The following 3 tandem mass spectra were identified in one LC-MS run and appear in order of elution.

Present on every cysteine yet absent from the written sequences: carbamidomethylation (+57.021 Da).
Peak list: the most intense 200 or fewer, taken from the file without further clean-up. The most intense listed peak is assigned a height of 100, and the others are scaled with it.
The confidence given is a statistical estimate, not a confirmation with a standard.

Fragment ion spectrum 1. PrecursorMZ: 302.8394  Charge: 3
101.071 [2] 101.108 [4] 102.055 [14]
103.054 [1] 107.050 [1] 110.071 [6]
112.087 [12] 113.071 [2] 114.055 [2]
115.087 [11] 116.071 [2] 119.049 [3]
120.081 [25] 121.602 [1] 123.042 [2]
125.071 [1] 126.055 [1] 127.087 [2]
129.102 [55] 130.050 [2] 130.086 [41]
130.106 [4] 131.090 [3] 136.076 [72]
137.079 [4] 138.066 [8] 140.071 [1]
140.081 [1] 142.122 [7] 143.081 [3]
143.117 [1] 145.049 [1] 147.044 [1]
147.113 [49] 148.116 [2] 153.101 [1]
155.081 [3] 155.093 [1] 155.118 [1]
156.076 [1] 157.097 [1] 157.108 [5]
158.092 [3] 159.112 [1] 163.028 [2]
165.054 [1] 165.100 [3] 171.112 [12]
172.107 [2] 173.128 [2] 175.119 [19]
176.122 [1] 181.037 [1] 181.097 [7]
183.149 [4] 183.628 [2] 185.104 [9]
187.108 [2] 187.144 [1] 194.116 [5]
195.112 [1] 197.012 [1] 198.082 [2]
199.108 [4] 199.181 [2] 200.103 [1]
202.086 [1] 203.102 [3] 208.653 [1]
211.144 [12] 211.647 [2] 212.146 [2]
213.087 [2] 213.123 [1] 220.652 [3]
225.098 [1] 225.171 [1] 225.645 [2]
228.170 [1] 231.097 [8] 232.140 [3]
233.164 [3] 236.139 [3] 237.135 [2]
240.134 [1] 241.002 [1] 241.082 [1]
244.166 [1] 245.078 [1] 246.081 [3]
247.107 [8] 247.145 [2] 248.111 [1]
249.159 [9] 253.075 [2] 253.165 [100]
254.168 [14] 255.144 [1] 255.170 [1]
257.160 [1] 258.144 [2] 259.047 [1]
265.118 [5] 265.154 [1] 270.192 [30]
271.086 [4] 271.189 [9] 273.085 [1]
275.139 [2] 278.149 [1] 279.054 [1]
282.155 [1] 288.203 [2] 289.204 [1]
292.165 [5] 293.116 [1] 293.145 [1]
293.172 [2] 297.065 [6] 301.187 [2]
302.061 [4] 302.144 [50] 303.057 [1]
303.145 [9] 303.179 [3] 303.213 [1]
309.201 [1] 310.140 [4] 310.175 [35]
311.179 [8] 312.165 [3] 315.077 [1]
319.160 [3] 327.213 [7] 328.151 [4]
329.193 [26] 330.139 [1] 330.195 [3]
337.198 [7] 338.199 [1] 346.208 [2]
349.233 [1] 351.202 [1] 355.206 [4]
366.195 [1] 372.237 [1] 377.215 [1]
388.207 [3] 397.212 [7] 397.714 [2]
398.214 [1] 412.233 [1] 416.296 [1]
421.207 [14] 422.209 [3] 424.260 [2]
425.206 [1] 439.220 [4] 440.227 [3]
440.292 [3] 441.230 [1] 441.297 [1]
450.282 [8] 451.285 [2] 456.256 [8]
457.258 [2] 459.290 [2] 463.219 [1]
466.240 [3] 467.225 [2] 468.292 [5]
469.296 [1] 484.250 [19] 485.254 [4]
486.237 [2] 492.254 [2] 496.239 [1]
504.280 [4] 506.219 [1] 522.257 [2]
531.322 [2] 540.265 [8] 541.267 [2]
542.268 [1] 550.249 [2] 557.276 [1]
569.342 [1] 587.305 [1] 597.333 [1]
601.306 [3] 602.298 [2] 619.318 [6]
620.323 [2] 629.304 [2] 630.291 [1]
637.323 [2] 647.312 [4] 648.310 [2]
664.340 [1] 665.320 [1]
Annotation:
147.113,y1 +K
310.175,y2 +Y
439.220,y3 +E
540.265,y4 +T
637.323,y5 +P
319.160,y5++
397.212,y6++ +R
270.192,b2 +LR
468.292,b4 +PT
597.333,b5 +E
129.102,y1-H2O
130.086,y1-NH3
292.165,y2-H2O
293.145,y2-NH3
421.207,y3-H2O
522.257,y4-H2O
388.207,y6-H2O++
253.165,b2-NH3
127.087,b2-NH3++
349.233,b3-H2O
175.119,b3-H2O++
450.282,b4-H2O
225.645,b4-H2O++
569.342,a5
171.112,PT-CO internal
181.097,PT-H2O internal
199.108,PT internal
203.102,TE-CO internal
213.087,TE-H2O internal
231.097,TE internal
310.140,PTE-H2O internal
328.151,PTE internal
337.198,RPT-H2O internal
355.206,RPT internal
484.250,RPTE internal
101.108,Imm-K
102.055,Imm-E
112.087,Imm-R-NH3
136.076,Imm-Y
130.106,y1-H2O isotope
131.090,y1-NH3 isotope
137.079,Imm-Y isotope
148.116,y1 isotope
254.168,b2-NH3 isotope
255.170,b2-NH3 2nd isotope
311.179,y2 isotope
338.199,RPT-H2O internal isotope
397.714,y6++ isotope
398.214,y6++ 2nd isotope
422.209,y3-H2O isotope
451.285,b4-H2O isotope
469.296,b4 isotope
485.254,RPTE internal isotope
541.267,y4 isotope
542.268,y4 2nd isotope
ID: LRPTEYK, probability 0.99
Source protein: Large ribosomal subunit protein eL34y (RPL34B, Q9FE65)
Protein positions: 57-63
Observed mass: 905.496 Da

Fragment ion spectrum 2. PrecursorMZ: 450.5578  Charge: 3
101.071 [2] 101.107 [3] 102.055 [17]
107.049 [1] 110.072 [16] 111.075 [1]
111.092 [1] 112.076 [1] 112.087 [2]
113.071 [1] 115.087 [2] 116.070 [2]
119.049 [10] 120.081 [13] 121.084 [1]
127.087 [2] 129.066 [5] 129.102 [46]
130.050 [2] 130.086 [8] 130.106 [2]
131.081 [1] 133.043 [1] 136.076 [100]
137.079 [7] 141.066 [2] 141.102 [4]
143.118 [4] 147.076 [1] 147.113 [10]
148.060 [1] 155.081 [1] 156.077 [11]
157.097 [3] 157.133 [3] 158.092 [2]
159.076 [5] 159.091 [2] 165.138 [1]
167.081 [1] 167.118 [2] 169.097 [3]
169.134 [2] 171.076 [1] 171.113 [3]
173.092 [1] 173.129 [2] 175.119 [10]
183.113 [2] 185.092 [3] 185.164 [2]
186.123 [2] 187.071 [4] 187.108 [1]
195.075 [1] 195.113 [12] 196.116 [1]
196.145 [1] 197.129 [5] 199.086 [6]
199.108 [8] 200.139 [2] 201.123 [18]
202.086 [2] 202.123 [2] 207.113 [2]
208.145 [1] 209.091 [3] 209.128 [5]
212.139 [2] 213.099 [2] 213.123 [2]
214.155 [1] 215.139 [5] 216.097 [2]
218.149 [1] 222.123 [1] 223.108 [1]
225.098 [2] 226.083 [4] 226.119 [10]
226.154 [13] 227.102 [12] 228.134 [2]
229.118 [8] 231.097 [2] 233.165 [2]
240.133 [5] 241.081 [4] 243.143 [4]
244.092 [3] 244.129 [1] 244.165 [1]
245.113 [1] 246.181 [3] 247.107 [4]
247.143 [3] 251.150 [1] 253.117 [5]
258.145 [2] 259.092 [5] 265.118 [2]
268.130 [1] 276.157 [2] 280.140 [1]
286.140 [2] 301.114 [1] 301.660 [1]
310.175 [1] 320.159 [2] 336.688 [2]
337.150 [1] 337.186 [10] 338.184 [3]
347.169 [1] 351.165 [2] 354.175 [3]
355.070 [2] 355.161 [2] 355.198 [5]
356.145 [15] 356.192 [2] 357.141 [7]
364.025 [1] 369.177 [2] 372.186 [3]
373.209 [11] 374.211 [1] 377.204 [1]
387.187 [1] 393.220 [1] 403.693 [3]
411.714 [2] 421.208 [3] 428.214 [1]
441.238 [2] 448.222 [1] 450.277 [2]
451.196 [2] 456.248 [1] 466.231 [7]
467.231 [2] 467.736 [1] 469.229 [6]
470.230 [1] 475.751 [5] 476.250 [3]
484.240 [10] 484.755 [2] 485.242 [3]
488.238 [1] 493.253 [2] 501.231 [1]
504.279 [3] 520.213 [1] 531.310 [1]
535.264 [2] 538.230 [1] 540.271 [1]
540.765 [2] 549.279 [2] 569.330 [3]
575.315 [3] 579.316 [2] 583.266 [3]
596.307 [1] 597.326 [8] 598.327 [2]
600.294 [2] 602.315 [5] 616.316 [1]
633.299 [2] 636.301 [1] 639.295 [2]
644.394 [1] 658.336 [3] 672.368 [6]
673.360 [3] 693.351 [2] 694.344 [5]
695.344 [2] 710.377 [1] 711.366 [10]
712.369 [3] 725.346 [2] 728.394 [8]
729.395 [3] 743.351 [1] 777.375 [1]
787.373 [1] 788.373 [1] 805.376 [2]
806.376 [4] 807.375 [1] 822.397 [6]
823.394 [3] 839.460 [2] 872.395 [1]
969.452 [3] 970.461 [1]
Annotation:
253.117,y2 +YA
639.295,y5 +KEE
226.154,b2 +KP
355.198,b3 +E
484.240,b4 +E
597.326,b5 +I
711.366,b6 +N
356.192,b6++
839.460,b7 +K
484.755,b8++ +E
549.279,b9++ +E
208.145,b2-H2O
209.128,b2-NH3
337.186,b3-H2O
169.097,b3-H2O++
466.231,b4-H2O
579.316,b5-H2O
693.351,b6-H2O
694.344,b6-NH3
475.751,b8-H2O++
540.271,b9-H2O++
540.765,b9-NH3++
101.107,a1
456.248,a4
569.330,a5
354.175,NKE-H2O internal
356.145,PEE internal
369.177,KEE-H2O internal
372.186,NKE internal
387.187,KEE internal
469.229,PEEI internal
501.231,NKEE internal
102.055,Imm-E
136.076,Imm-Y
137.079,Imm-Y isotope
467.231,b4-H2O isotope
470.230,PEEI internal isotope
476.250,b8-H2O++ isotope
485.242,b4 isotope
598.327,b5 isotope
695.344,b6-NH3 isotope
712.369,b6 isotope
ID: KPEEINKEEYA, probability 0.99
Observed mass: 1348.652 Da

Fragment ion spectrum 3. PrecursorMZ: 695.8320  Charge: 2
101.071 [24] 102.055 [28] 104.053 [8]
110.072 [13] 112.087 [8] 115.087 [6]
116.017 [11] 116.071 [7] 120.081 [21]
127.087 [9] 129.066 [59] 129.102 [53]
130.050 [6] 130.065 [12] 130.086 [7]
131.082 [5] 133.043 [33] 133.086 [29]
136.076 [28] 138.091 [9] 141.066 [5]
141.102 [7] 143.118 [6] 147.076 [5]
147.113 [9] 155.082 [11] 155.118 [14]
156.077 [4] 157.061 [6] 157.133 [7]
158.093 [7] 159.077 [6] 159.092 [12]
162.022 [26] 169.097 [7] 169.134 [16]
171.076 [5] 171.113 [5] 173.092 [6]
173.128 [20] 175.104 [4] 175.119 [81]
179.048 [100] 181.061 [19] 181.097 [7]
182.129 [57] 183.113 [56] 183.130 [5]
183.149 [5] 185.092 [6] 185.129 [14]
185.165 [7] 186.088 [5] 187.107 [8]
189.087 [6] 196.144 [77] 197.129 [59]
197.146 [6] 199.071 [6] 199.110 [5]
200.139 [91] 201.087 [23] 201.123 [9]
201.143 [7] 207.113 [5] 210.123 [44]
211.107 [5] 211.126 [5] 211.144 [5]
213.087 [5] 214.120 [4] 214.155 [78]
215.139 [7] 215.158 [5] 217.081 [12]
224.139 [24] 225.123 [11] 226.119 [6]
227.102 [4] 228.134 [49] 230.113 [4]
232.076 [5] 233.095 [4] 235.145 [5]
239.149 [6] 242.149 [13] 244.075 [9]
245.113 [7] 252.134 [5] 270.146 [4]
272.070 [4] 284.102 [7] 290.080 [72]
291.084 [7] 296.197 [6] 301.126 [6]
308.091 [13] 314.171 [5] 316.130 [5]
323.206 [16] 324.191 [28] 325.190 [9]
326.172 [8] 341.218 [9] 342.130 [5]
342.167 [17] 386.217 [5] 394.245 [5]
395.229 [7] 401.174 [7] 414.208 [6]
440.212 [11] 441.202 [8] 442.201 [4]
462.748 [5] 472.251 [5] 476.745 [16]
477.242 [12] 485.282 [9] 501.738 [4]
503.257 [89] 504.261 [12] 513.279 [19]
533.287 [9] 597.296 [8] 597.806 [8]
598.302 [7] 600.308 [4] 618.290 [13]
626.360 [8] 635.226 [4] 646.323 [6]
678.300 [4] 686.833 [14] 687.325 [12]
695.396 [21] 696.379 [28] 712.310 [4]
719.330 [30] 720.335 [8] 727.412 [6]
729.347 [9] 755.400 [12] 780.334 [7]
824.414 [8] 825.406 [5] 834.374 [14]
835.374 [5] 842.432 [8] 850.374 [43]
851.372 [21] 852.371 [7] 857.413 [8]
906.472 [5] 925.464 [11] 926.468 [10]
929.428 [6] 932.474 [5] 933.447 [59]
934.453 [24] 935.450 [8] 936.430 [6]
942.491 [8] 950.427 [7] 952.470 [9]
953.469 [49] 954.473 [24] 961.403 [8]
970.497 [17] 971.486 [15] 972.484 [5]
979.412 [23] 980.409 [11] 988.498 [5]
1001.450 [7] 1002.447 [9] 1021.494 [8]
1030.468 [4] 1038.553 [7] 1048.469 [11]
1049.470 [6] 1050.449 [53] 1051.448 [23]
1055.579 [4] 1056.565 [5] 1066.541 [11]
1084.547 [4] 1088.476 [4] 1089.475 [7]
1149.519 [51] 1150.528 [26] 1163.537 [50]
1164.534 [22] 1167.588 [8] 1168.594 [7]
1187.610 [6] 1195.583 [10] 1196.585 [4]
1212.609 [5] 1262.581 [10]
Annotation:
175.119,y1 +R
503.257,y5
618.290,y6 +D
719.330,y7 +T
850.374,y8 +M
979.412,y9 +E
1050.449,y10 +A
1163.537,y11 +I
228.134,b2 +QV
341.218,b3 +I
1002.447,b10
158.093,y1-NH3
961.403,y9-H2O
210.123,b2-H2O
211.107,b2-NH3
323.206,b3-H2O
324.191,b3-NH3
394.245,b4-H2O
395.229,b4-NH3
101.071,a1
200.139,a2
686.833,precursor-H2O++
687.325,precursor-NH3++
214.120,GGV internal
314.171,IAE internal
102.055,Imm-E
104.053,Imm-M
112.087,Imm-R-NH3
201.143,a2 isotope
211.126,b2-H2O isotope
504.261,y5 isotope
720.335,y7 isotope
851.372,y8 isotope
852.371,y8 2nd isotope
980.409,y9 isotope
1051.448,y10 isotope
1164.534,y11 isotope
ID: QVIAEMTDGGVDR, probability 0.99
Observed mass: 1389.649 Da

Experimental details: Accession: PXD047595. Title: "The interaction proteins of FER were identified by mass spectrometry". Sample: Arabidopsis thaliana. Sample details: genotype: FER-GFP transgenic; treatment: FER-GFP pull-down. Enzymatic digestion was performed using trypsin. Run on Q Exactive Plus, fragmented with HCD.